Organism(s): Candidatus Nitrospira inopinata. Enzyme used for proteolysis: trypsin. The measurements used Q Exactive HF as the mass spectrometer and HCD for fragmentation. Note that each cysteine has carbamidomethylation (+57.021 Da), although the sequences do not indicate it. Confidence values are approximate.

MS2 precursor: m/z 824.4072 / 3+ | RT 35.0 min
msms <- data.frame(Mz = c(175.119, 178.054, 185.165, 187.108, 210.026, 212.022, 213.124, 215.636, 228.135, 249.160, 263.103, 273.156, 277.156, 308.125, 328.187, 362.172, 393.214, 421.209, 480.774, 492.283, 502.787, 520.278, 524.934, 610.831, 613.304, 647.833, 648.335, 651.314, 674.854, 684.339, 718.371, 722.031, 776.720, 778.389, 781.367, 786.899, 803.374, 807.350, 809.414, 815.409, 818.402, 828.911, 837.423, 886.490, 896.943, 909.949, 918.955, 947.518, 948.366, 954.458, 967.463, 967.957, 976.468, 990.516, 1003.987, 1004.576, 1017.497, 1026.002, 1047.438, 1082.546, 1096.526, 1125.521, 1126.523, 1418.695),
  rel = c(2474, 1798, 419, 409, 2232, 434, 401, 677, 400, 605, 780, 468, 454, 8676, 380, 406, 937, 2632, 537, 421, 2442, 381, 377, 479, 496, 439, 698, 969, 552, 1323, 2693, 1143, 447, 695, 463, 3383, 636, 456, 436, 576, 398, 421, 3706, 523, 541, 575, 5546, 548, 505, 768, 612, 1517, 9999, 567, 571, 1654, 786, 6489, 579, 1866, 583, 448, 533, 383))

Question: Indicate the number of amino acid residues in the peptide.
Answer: Peptide length = 21 residues.

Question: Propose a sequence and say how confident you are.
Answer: SGYLVDYTHSQTDTPRFTNIR, probability 0.99

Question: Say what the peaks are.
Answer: {"y16^2": 976.468, "b3": 308.125, "y17^2": 1026.002, "y15^2": 918.955, "y14^2": 837.423, "y13^2": 786.899, "y12^2": 718.371, "b4": 421.209, "y1": 175.119, "y8^2": 502.787, "y18^2": 1082.546, "y8": 1004.576, "y16-NH3^2": 967.957, "y18^3": 722.031, "a4": 393.214, "y17-NH3^2": 1017.497, "y13-NH3^2": 778.389, "y16-H2O^2": 967.463, "int. YL-CO": 249.160, "y15-H2O^2": 909.949, "y11^2": 674.854, "y7-NH3": 886.490, "int. YL": 277.156, "a5": 492.283, "y14-NH3^2": 828.911, "int. NI": 228.135, "prec-H2O^3": 818.402, "y12-NH3": 1418.695, "b5": 520.278, "int. LVD": 328.187}